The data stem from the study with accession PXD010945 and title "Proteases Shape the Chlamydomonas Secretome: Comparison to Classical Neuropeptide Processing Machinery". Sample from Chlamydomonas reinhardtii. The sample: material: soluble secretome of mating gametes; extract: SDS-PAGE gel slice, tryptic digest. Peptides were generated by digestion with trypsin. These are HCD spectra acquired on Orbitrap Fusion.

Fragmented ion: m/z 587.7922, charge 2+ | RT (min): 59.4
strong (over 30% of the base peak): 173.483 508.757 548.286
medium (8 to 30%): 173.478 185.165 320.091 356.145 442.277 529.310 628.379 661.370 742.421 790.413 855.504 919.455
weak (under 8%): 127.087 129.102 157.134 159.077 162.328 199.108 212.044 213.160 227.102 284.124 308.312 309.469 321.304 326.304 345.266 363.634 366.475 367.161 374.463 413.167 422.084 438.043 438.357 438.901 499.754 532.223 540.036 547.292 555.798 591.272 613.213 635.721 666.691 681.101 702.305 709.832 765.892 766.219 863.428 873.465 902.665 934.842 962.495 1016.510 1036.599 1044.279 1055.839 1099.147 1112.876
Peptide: TGPEELGAC[Carbamidomethyl]LK, very strong, 99%
Chemical formula: C49H83N13O18S | Theoretical neutral mass: 1173.5700 Da | Bonds covered: 5 of 10 | Organism: Chlamydomonas reinhardtii | Observed mass: 1173.570 Da | Stretches of unproven order: T1-G2, G7-K11
What each peak is: 129.102 = y1-H2O | 159.077 = b2 | 284.124 = int GPE | 356.145 = int PEE | 367.161 = b4-H2O | 413.167 = int GPEE | 499.754 = y9-H2O^2+ | 508.757 = y9^2+ | 548.286 = y5 | 661.370 = y6 | 790.413 = y7 | 919.455 = y8 | 1016.510 = y9